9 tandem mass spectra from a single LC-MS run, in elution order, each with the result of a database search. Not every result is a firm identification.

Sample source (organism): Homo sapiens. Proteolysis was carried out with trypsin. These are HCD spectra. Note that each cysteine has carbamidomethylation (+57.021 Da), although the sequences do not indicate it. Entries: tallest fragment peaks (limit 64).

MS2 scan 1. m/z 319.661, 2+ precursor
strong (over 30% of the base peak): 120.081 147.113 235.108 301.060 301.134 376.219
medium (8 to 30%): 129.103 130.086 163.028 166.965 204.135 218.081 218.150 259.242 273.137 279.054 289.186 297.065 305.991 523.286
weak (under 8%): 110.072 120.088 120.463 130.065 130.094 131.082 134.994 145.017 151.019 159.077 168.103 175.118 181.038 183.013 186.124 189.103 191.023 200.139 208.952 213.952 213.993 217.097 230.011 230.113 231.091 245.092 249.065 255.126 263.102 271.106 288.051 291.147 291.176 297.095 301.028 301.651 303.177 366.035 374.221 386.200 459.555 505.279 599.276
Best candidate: N[Deamidated]FSAAK
Confidence: 99%
Assigned peaks: [(235.108, "a2"), (376.219, "y4"), (120.081, "F immonium"), (147.113, "y1"), (129.103, "y1-H2O"), (218.150, "y2"), (523.286, "y5"), (130.086, "y1-NH3"), (289.186, "y3"), (159.077, "SA internal"), (505.279, "y5-H2O"), (263.102, "b2"), (230.113, "SAA internal"), (200.139, "y2-H2O"), (131.082, "SA-CO internal"), (245.092, "b2-H2O")]

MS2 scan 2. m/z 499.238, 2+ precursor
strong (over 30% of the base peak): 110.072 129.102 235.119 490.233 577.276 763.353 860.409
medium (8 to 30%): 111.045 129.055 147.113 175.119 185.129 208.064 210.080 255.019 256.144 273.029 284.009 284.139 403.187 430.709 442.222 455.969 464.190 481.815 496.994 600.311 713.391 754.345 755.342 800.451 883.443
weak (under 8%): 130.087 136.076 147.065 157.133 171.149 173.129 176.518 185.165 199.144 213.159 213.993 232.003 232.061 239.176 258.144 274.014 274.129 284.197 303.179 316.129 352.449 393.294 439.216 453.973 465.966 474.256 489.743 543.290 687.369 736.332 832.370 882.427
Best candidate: HPWICQ[Deamidated]R
Confidence: 98%
Assigned peaks: [(490.233, "parent-H2O++"), (110.072, "H immonium"), (860.409, "y6"), (763.353, "y5"), (235.119, "b2"), (577.276, "y4"), (430.709, "y6++"), (284.139, "PW internal"), (175.119, "y1"), (403.187, "b3-H2O"), (464.190, "y3"), (256.144, "PW-CO internal")]

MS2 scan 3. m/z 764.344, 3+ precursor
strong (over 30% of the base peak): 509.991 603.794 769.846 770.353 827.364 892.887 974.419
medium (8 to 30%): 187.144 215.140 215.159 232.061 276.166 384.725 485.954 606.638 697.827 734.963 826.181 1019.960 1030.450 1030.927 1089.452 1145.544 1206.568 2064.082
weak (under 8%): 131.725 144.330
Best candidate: LTQYMDGSGMPKTMQSEETR isolated at M+1
Confidence: 90%
Assigned peaks: [(974.419, "y17++"), (770.353, "y14++ 13C"), (892.887, "y16++"), (827.364, "y15++"), (769.846, "y14++"), (603.794, "y10++"), (1206.568, "y10"), (187.144, "a2"), (697.827, "y12++"), (215.140, "b2"), (276.166, "y2")]

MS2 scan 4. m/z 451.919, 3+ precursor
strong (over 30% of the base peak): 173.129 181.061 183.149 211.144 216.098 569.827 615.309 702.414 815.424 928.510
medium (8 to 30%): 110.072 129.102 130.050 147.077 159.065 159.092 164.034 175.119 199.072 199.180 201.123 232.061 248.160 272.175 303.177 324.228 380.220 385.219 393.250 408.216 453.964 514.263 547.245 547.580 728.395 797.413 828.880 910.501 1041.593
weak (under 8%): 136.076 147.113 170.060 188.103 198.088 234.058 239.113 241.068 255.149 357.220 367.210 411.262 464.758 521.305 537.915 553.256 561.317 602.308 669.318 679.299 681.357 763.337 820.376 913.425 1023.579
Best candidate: SQPLISLTEHTK
Confidence: 99%
Assigned peaks: [(211.144, "PL internal"), (183.149, "PL-CO internal"), (815.424, "y7"), (928.510, "y8"), (216.098, "b2"), (569.827, "y10++"), (173.129, "IS-CO internal"), (615.309, "y5"), (385.219, "y3"), (728.395, "y6"), (199.072, "b2-NH3"), (1041.593, "y9"), (380.220, "y10+++"), (110.072, "H immonium"), (797.413, "y7-H2O"), (129.102, "y1-H2O"), (324.228, "PLI internal"), (910.501, "y8-H2O"), (514.263, "y4"), (201.123, "IS internal"), (248.160, "y2"), (408.216, "y7++"), (367.210, "y3-H2O"), (464.758, "y8++"), (198.088, "b2-H2O"), (239.113, "HT internal"), (147.113, "y1"), (411.262, "PLIS internal"), (188.103, "a2"), (1023.579, "y9-H2O"), (561.317, "y10-NH3++"), (521.305, "y9++")]

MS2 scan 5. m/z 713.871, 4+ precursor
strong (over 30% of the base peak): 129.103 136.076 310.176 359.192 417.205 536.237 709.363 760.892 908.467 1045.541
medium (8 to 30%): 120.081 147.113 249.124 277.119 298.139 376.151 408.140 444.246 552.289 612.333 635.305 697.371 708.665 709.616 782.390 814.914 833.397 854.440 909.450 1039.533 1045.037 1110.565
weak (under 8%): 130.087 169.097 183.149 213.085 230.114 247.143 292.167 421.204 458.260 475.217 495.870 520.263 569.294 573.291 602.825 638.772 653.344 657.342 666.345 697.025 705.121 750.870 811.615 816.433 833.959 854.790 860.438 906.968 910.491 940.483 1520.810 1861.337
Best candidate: KYEDVKPLETQPAEIAEKETLEYK isolated at M+1
Confidence: 90%
Assigned peaks: [(129.103, "y1-H2O"), (310.176, "y2"), (760.892, "y13++"), (136.076, "Y immonium"), (359.192, "KET internal"), (908.467, "y23+++"), (709.363, "parent-NH3++++"), (1045.541, "y18++ 13C"), (536.237, "b4"), (709.616, "parent-NH3++++ 13C"), (1045.037, "y18++"), (1110.565, "y9"), (635.305, "b5"), (814.914, "b14++"), (298.139, "PAE internal"), (1039.533, "y8"), (782.390, "y6"), (612.333, "y10++"), (147.113, "y1"), (408.140, "YED internal"), (906.968, "b16++"), (666.345, "b11++"), (569.294, "PLETQ internal"), (860.438, "b7"), (1520.810, "y13"), (520.263, "y8++"), (910.491, "y7"), (292.167, "b2"), (657.342, "b11-H2O++"), (421.204, "b3"), (697.025, "y18+++"), (130.087, "y1-NH3"), (230.114, "TQ internal"), (653.344, "y5"), (169.097, "PA internal")]

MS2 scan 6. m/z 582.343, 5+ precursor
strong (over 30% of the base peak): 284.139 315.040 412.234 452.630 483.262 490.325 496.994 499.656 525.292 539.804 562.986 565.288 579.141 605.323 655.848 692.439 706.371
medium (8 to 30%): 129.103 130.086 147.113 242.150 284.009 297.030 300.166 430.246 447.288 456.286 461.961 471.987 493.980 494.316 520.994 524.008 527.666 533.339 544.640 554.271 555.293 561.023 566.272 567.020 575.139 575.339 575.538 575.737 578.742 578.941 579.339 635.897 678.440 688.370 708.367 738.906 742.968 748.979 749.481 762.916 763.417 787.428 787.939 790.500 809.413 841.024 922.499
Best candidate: KFNARRKLKGAILTTMLATRNFSAAK
Confidence: 90%
Assigned peaks: [(706.371, "y13++"), (655.848, "y12++"), (539.804, "y10++"), (605.323, "y11++"), (692.439, "b12++"), (579.141, "parent-NH3^5 13C"), (499.656, "b13+++"), (483.262, "y9++"), (129.103, "y1-H2O"), (578.941, "parent-NH3^5"), (461.961, "b12+++"), (578.742, "parent-H2O^5"), (749.481, "b13++ 13C"), (579.339, "parent-NH3^5 13C2"), (748.979, "b13++"), (533.339, "b14+++"), (635.897, "b11++"), (242.150, "GAI internal"), (763.417, "y14++ 13C"), (762.916, "y14++"), (147.113, "y1"), (841.024, "b15-H2O++"), (790.500, "b14-H2O++"), (567.020, "b15+++"), (130.086, "y1-NH3")]

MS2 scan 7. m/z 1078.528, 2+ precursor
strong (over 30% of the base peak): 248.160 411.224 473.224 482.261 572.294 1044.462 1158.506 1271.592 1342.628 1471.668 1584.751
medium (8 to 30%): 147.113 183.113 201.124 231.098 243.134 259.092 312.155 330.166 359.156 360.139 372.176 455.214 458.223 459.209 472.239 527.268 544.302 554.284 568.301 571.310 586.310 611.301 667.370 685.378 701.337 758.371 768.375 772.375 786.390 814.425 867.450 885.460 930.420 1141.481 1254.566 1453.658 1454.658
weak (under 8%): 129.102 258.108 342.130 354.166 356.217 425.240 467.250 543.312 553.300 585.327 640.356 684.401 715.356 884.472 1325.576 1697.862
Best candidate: VTEQ[Deamidated]LIEAINNGDFEAYTK
Confidence: 55%
Runners-up: VTEQLIEAINNGDFEAYTK isolated at M+1 [45%]
Assigned peaks (first sequence): [(1158.506, "y10"), (1471.668, "y13"), (1342.628, "y12"), (1271.592, "y11"), (572.294, "b5"), (1584.751, "y14"), (482.261, "y4"), (473.224, "TEQ[Deamidated]L internal"), (411.224, "y3"), (248.160, "y2"), (1044.462, "y9"), (758.371, "y6"), (459.209, "b4"), (930.420, "y8"), (885.460, "b8"), (360.139, "TEQ[Deamidated] internal"), (554.284, "b5-H2O"), (685.378, "b6"), (544.302, "a5"), (372.176, "EQ[Deamidated]L internal"), (312.155, "b3-H2O"), (611.301, "y5"), (1454.658, "y13-H2O 13C"), (667.370, "b6-H2O"), (231.098, "TE internal"), (1141.481, "y10-NH3"), (1453.658, "y13-H2O"), (201.124, "b2"), (259.092, "EQ[Deamidated] internal"), (814.425, "b7"), (867.450, "b8-H2O"), (330.166, "b3"), (147.113, "y1"), (1254.566, "y11-NH3"), (183.113, "b2-H2O"), (243.134, "Q[Deamidated]L internal"), (356.217, "Q[Deamidated]LI internal"), (129.102, "y1-H2O"), (342.130, "TEQ[Deamidated]-H2O internal"), (354.166, "EQ[Deamidated]L-H2O internal")]

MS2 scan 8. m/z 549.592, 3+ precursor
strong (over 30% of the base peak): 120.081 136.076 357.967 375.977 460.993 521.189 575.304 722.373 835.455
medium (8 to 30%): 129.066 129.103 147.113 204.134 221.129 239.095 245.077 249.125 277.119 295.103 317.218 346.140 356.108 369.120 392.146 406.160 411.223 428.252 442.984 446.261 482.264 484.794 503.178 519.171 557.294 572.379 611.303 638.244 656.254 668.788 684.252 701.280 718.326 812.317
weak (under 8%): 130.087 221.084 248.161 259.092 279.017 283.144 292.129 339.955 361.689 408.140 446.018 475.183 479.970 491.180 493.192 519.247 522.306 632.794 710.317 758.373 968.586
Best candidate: [Acetyl]-FTDDYQLFEELGK
Confidence: 99%
Assigned peaks: [(120.081, "F immonium"), (722.373, "y6"), (136.076, "Y immonium"), (575.304, "y5"), (835.455, "y7"), (521.189, "b4"), (204.134, "y2"), (317.218, "y3"), (277.119, "FE internal"), (249.125, "FE-CO internal"), (129.103, "y1-H2O"), (446.261, "y4"), (482.264, "y8++"), (406.160, "b3"), (428.252, "y4-H2O"), (147.113, "y1"), (684.252, "b5"), (656.254, "a5"), (812.317, "b6"), (557.294, "y5-H2O"), (503.178, "b4-H2O"), (361.689, "y6++"), (130.087, "y1-NH3"), (519.247, "LFEE internal"), (259.092, "EE internal"), (292.129, "YQ internal"), (493.192, "a4")]

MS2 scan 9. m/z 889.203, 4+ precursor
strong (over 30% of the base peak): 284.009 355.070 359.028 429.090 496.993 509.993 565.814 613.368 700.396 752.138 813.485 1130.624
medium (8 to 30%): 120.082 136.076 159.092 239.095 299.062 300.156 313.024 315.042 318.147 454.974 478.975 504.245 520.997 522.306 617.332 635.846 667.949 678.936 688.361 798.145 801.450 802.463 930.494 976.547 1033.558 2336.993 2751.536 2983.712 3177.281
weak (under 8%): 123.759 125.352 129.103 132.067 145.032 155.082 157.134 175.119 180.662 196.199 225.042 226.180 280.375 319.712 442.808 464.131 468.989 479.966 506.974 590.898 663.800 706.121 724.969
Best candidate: LADFGLAIEVQGDQQAWFGFAGTPGYLSPEVLR isolated at M+1
Confidence: 90%
Assigned peaks: [(1130.624, "y10"), (565.814, "y10++"), (700.396, "y6"), (613.368, "y5"), (813.485, "y7"), (617.332, "b6"), (120.082, "F immonium"), (318.147, "PGY internal"), (159.092, "W immonium"), (504.245, "b5"), (688.361, "b7"), (801.450, "b8"), (136.076, "Y immonium"), (976.547, "y8"), (635.846, "y12-H2O++"), (300.156, "b3"), (930.494, "b9"), (157.134, "a2"), (155.082, "PG internal"), (175.119, "y1")]